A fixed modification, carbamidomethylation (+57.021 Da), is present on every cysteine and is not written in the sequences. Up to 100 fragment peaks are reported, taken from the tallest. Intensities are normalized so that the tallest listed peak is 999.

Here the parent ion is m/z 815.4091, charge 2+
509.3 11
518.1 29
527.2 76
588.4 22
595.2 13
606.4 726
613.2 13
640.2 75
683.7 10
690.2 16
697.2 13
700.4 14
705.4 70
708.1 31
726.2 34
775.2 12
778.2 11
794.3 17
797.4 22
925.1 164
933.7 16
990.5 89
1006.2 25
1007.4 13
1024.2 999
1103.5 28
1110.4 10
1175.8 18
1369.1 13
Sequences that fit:
- (pyro)-QTENALGDLVPFTNK, 0.90
Modified residues: cyclisation to pyroglutamate on the N-terminus
Formula: C72H112N18O25
Precursor mass error: -0.6 ppm
Explained intensity: 85%
Backbone bonds with an ion: 4 of 14
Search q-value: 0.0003
Measured neutral mass: 1628.804 Da
Order not fixed by the main ion series: Q1-A5, G7-L9, P11-K15
Fragment annotation:
1024.2  b10
606.4  y5
925.1  b9
990.5  y9
527.2  b5
640.2  b6
705.4  y6

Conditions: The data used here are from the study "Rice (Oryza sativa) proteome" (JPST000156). This one is from Oryza sativa. Conditions of this sample: material: undifferentiated cultured cells; extract: tryptic digest. Peptides were generated by digestion with trypsin. The data come from LTQ Orbitrap. Expect fragment mass errors of up to 0.5 m/z.